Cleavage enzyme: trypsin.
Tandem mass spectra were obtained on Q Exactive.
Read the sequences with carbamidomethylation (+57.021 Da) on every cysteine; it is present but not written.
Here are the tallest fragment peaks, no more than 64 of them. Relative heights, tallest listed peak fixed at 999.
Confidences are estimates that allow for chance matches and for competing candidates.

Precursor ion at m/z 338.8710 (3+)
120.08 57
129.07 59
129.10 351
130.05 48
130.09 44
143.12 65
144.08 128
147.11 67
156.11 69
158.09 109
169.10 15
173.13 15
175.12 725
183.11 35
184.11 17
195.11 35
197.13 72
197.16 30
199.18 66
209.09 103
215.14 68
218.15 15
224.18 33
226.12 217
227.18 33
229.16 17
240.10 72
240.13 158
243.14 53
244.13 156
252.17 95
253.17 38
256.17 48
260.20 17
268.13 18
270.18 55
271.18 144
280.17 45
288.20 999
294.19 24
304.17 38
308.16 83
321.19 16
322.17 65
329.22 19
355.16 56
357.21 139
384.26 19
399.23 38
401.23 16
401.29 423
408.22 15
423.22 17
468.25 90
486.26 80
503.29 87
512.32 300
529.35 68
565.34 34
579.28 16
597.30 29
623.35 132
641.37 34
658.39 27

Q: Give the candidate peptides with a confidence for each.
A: DKLEQLLR (0.99)

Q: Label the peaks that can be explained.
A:
m/z 158.09: y1-NH3
m/z 175.12: y1
m/z 199.18: internal LL-CO
m/z 215.14: internal LE-CO
m/z 226.12: b2-H2O
m/z 227.18: internal LL
m/z 243.14: internal LE
m/z 244.13: b2
m/z 271.18: y2-NH3
m/z 288.20: y2
m/z 329.22: a3
m/z 357.21: b3
m/z 384.26: y3-NH3
m/z 401.29: y3
m/z 468.25: b4-H2O
m/z 486.26: b4
m/z 512.32: y4-NH3
m/z 529.35: y4
m/z 641.37: y5-NH3
m/z 658.39: y5

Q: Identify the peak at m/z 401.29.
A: The signal at m/z 401.29 is annotated y3: the last 3 residues (LLR), charge 1+.

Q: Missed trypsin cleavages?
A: 1 missed, following K2.